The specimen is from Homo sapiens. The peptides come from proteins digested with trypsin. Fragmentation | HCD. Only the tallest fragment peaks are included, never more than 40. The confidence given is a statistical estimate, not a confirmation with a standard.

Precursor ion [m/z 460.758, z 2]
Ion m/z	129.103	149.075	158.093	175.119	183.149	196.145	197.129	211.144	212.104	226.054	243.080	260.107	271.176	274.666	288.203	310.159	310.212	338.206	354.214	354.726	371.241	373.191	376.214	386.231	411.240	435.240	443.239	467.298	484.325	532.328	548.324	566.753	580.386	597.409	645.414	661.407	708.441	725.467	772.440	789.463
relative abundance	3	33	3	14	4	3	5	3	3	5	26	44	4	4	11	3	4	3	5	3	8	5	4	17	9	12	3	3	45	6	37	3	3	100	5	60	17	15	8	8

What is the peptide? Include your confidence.
MQILM(ox)IR, 0.99

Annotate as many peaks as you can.
175.119 is y1 +R, 288.203 is y2 +I, 435.240 is y3 +M(ox), 548.324 is y4 +L, 274.666 is y4^2, 661.407 is y5 +I, 789.463 is y6 +Q, 260.107 is b2 +MQ, 373.191 is b3 +I, 158.093 is y1-NH3, 271.176 is y2-NH3, 371.241 is y3-CH4SO, 484.325 is y4-CH4SO, 597.409 is y5-CH4SO, 725.467 is y6-CH4SO, 772.440 is y6-NH3, 243.080 is b2-NH3

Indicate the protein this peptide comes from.
Vascular endothelial growth factor B (VEGFB, P49765), residues 99 to 105.